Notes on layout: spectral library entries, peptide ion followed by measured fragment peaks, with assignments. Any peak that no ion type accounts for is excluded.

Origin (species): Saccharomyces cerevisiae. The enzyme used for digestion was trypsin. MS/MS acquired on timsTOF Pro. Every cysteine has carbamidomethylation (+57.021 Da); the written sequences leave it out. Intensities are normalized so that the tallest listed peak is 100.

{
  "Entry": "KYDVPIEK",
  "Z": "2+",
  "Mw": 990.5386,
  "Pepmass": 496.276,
  "mass_to_charge": [258.141,276.154,292.164,293.642,378.167,379.201,389.184,389.239,390.165,425.239,478.264,486.289,489.232,506.257,585.357,603.317,682.380,683.360,699.366,700.384,716.389,817.441,845.442,863.447,991.546],
  "rel_int": [9,22,4,2,8,3,5,7,5,7,11,87,5,45,13,11,7,3,9,56,6,2,24,45,100],
  "ion": ["y2-H2O","y2","b2","b5-NH3²⁺","internal-YDV","a3","b3-H2O","y3","b3-NH3","internal-DVPI","a4","y4","b4-NH3","b4","y5","b5","y6-H2O","y6-NH3","b6-NH3","y6","b6","a7","b7","y7","p"]
}
ID confidence: 99%

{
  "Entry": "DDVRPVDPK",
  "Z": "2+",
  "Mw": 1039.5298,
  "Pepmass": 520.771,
  "mass_to_charge": [226.155,244.164,405.745,463.259,486.229,654.358,682.346,711.414,797.376,894.436,1040.533],
  "rel_int": [2,22,4,2,4,2,8,1,100,2,47],
  "ion": ["y2-H2O","y2","y7²⁺","y8²⁺","b4","a6","b6","y6","b7","b8","p"]
}
ID confidence: 99%

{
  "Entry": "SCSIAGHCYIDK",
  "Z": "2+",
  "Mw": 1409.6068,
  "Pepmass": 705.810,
  "mass_to_charge": [262.140,317.088,335.101,430.176,448.185,482.220,518.184,519.225,538.281,713.302,835.385,873.327,892.396,963.427,1036.405,1163.547,1323.581,1410.610],
  "rel_int": [4,6,5,3,2,1,2,2,2,2,2,1,8,7,1,6,1,100],
  "ion": ["y2","b3-H2O","b3","b4-H2O","b4","y8²⁺","internal-GHCY","b5","y4","b7","y6","b8","y7","y8","b9","y10","y11","p"]
}
ID confidence: 99%